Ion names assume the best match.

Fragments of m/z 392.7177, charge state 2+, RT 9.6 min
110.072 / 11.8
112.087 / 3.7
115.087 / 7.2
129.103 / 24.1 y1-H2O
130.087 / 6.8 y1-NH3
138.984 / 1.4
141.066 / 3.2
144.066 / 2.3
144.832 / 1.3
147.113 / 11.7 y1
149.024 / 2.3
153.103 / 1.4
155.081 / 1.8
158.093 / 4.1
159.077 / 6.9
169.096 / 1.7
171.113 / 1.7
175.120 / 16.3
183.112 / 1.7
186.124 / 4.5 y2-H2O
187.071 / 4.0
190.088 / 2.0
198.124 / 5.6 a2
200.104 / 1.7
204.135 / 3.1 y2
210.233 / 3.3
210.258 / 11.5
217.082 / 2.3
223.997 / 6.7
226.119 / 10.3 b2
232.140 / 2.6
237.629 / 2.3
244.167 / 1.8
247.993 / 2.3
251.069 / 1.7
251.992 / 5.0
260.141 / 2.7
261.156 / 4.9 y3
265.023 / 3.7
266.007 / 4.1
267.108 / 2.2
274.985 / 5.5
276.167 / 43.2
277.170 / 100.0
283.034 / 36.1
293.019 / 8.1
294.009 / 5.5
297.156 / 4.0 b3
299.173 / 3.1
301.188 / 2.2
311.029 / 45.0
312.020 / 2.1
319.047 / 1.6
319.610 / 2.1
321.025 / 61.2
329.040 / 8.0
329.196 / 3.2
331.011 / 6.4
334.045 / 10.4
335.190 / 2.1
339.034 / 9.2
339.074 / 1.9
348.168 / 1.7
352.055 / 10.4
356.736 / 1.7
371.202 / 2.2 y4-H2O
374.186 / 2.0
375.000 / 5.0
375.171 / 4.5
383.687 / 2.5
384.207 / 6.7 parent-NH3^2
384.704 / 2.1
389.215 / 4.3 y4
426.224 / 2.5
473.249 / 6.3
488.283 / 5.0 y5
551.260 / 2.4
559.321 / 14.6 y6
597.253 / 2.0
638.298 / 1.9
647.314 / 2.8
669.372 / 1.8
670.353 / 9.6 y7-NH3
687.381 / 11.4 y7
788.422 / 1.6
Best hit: PQAVQGGK
Estimated probability: 90%
Monoisotopic mass: 783.4239 Da
Matched intensity: 19%
Bond coverage: 7 of 7
Source protein: Translation initiation factor IF-3, mitochondrial (MTIF3, Q9H2K0)
Position in protein: 227-234
Observed mass: 783.421 Da
Order taken from the database: none

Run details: The biological material was derived from Homo sapiens. Digestion protease: trypsin. Fragmentation was carried out by HCD, with LTQ Orbitrap as the instrument.